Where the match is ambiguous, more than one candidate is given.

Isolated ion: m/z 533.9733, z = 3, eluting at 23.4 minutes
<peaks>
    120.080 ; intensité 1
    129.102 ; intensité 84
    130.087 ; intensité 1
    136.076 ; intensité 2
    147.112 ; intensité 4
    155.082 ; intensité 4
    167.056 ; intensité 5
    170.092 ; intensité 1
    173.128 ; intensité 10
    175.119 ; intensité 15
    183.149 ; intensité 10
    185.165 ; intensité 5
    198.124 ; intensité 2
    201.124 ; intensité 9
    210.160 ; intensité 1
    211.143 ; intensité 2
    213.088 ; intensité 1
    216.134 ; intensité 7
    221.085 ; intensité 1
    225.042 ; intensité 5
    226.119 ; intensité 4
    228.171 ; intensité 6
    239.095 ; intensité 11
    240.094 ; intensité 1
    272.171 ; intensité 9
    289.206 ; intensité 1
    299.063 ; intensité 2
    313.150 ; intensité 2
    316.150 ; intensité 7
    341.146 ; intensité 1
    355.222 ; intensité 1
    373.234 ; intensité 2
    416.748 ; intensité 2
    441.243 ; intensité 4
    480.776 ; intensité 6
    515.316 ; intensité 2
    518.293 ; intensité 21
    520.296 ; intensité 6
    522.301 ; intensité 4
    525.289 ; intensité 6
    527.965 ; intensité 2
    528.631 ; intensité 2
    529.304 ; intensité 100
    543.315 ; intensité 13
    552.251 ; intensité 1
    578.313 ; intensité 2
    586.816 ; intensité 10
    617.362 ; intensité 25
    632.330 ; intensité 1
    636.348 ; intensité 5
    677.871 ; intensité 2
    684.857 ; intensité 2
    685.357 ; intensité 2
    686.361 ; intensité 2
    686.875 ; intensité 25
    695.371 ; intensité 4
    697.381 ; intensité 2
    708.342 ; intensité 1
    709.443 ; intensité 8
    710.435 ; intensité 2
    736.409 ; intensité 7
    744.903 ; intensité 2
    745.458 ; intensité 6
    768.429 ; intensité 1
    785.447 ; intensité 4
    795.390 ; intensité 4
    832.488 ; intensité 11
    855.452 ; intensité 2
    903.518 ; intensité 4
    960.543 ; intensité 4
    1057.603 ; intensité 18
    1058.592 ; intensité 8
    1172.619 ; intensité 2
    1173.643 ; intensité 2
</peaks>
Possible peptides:
#1 KVTVDPGASKVTIER (prob. 0.99)
Mods: none
Calculated mass: 1598.8992 Da
Error: -0.7 ppm
Explained intensity: 64%
Species: Frankia alni
Measured neutral mass: 1598.898 Da
Residues whose order the peaks leave open: T12-E14
What each peak is: 529.304 -> y10++; 617.362 -> y5+; 686.875 -> y13++; 518.293 -> y4+; 1057.603 -> y10+; 175.119 -> y1+; 543.315 -> b5+; 832.488 -> y7+; 173.128 -> int(VT-CO); 586.816 -> y11++; 201.124 -> int(VT); 316.150 -> int(TVD); 216.134 -> int(SK); 736.409 -> y14++; 228.171 -> b2+; 520.296 -> y10-H2O++; 745.458 -> y6+; 480.776 -> y9++; 636.348 -> y12++; 960.543 -> y9+; 903.518 -> y8+; 441.243 -> int(PGASK); 155.082 -> int(PG); 226.119 -> int(PGA); 1172.619 -> y11+; 677.871 -> y13-H2O++; 855.452 -> b9+; 416.748 -> y7++; 527.965 -> prec-H2O+++; 211.143 -> b2-NH3+; 697.381 -> b7+; 578.313 -> y11-NH3++; 313.150 -> int(PGAS); 373.234 -> y6++; 198.124 -> int(SK-H2O); 515.316 -> a5+; 768.429 -> b8+; 341.146 -> int(DPGA); 210.160 -> b2-H2O+; 213.088 -> int(DP)

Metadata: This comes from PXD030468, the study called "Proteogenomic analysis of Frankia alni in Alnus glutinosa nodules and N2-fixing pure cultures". Material from Frankia alni was analysed. Recorded for this sample: strain: ACN14a. Proteolysis: trypsin. Note that the instrument was Q Exactive HF.